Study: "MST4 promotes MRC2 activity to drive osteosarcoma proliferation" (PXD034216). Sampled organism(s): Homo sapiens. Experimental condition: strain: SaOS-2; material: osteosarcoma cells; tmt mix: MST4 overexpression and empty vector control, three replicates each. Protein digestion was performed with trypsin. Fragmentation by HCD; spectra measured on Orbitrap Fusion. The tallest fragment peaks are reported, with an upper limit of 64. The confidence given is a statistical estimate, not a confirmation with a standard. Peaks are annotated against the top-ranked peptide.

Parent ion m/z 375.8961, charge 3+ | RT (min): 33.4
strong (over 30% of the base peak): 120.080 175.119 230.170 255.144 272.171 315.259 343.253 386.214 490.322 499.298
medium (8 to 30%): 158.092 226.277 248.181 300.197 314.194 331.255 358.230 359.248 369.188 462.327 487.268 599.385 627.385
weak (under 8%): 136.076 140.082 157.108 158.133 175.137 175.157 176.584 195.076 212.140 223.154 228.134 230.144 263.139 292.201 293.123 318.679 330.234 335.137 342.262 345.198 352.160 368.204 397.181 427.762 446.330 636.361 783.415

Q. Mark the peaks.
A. b2 (490.322) | b1 (343.253) | y4 (499.298) | intact tag (230.170) | y1 (175.119) | y3 (386.214) | y2-NH3 (255.144) | y2 (272.171) | a1 (315.259) | imm(F) (120.080) | y3-NH3 (369.188) | b3 (627.385) | a2 (462.327) | b3++ (314.194) | a3 (599.385) | y1-NH3 (158.092) | y5 (636.361) | y5++ (318.679) | int IN (228.134) | y3-H2O (368.204) | y1-H2O (157.108)

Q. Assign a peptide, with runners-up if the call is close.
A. (tmt)-IFHINPR
Match confidence: 99%

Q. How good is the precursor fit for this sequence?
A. That is an error of +0.6 ppm, since the calculated m/z is 375.8959.

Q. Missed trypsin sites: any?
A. None.

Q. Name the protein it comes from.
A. DNA-directed RNA polymerase II subunit RPB1 (POLR2A, P24928), residues 993 to 999.